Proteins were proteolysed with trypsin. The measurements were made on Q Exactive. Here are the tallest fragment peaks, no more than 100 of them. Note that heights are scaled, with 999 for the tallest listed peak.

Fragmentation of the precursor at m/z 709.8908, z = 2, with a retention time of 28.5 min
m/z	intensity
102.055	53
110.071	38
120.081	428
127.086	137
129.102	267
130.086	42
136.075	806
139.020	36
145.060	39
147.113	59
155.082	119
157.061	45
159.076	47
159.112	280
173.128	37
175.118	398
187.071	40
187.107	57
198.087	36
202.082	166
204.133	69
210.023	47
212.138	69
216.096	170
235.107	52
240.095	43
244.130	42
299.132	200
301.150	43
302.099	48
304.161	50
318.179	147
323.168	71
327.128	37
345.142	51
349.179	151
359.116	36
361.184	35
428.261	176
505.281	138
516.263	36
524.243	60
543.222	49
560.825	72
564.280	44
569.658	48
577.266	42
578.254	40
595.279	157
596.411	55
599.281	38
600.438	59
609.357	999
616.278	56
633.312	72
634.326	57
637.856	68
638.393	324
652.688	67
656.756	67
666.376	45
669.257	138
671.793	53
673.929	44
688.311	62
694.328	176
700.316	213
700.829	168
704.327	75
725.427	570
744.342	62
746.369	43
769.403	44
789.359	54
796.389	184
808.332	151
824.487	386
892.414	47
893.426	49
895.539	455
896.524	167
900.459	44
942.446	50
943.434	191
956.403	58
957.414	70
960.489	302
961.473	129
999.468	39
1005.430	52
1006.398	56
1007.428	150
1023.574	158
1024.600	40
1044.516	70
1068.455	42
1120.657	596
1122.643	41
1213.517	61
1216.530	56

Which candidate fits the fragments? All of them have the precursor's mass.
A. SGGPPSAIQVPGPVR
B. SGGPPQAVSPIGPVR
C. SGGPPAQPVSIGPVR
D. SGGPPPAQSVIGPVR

Candidate B: SGGPPQAVSPIGPVR. Matched b and y ions: 10 for A, 16 for B, 12 for C and 11 for D.

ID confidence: high
Peak annotations:
  145.060 b2
  175.118 y1
  202.082 b3
  299.132 b4
  323.168 PPQ internal
  428.261 y4
  524.243 b6
  560.825 y11++
  577.266 b7-H2O
  578.254 b7-NH3
  595.279 b7
  609.357 y12++
  637.856 y13++
  638.393 y6
  666.376 y14++
  725.427 y7
  824.487 y8
  895.539 y9
  1120.657 y11